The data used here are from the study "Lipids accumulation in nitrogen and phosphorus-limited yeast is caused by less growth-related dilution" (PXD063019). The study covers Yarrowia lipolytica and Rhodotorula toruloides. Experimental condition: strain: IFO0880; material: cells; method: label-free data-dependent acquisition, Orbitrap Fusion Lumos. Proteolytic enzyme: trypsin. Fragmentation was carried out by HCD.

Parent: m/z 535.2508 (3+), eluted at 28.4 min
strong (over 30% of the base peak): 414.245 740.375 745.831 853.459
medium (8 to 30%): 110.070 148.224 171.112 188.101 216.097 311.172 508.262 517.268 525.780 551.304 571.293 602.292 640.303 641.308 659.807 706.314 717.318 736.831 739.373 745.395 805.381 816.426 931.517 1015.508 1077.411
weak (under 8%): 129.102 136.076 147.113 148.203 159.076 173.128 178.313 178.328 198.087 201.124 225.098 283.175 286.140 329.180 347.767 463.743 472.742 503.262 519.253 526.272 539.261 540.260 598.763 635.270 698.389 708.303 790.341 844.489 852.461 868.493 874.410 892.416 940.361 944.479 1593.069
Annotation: 414.245 is y(4), 551.304 is y(5) +H, 816.426 is y(8) +AGH, 944.479 is y(9) +Q, 472.742 is y(9)++, 1015.508 is y(10) +A, 508.262 is y(10)++, 602.292 is y(12)++ +GM, 659.807 is y(13)++ +D, 717.318 is y(14)++ +D, 745.831 is y(15)++ +G, 171.112 is b(2) +IG, 286.140 is b(3) +D, 736.831 is y(15)-H2O++, 635.270 is b(13)-H2O++, 110.070 is immonium H
Peptide matches: {"IGDDGMAQAGHHPARA": "99%"}
Calculated monoisotopic mass: 1602.7321 Da | Error: -1.0 ppm | Matched intensity: 39% | Backbone bonds with an ion: 9 of 15 | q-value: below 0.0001 | Specificity: one end was not made by the enzyme | Order not fixed by the main ion series: G5-M6, A9-H11, P13-A16